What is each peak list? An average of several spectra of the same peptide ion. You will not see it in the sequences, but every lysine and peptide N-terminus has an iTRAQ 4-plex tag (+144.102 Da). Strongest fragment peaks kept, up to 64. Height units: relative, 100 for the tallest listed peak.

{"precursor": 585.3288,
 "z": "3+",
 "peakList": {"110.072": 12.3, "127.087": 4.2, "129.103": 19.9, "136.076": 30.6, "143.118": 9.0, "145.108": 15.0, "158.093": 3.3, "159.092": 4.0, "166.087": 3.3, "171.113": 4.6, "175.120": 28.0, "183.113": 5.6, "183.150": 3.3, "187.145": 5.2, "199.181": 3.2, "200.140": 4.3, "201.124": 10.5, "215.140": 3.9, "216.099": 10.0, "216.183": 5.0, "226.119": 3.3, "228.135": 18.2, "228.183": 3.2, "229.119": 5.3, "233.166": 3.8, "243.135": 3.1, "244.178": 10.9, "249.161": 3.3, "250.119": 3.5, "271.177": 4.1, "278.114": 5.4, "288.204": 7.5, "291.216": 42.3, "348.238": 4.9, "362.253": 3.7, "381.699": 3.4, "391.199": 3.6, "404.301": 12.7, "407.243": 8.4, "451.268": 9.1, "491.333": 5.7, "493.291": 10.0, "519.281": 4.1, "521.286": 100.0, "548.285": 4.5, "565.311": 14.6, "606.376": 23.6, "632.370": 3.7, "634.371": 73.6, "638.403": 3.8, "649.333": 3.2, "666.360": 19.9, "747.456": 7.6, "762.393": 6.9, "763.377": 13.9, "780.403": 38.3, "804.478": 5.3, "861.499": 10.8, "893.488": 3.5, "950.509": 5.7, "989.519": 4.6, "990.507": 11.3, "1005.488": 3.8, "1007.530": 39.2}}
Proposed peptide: VYNLLGGLNTNYIR
Conf.: 0.99
Mods: only the fixed ones
Molecular formula: C77[13C]3H128N21[15N]O22
Theoretical neutral mass: 1752.9645 Da
Bonds covered: 13 of 13
Order taken from the database: none
Peaks accounted for: {"175.12": "y1", "288.20": "y2", "451.27": "y3", "565.31": "y4", "666.36": "y5", "780.40": "y6", "893.49": "y7", "950.51": "y8", "1007.53": "y9", "244.18": "b1", "407.24": "b2", "521.29": "b3", "634.37": "b4", "747.46": "b5", "804.48": "b6", "861.50": "b7", "158.09": "y1-NH3", "271.18": "y2-NH3", "548.29": "y4-NH3", "649.33": "y5-NH3", "762.39": "y6-H2O", "763.38": "y6-NH3", "381.70": "y6-H2O++", "989.52": "y9-H2O", "990.51": "y9-NH3", "216.18": "a1", "493.29": "a3", "606.38": "a4", "143.12": "int(LG-CO)", "171.11": "int(LG)", "200.14": "int(NL-CO)", "216.10": "int(NT)", "228.14": "int(NL)", "250.12": "int(YN-CO)", "278.11": "int(YN)", "391.20": "int(YNL)", "136.08": "Y immonium", "145.11": "cleaved tag"}

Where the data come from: The analysed material came from Plasmodium falciparum. Note that fragmentation was by HCD.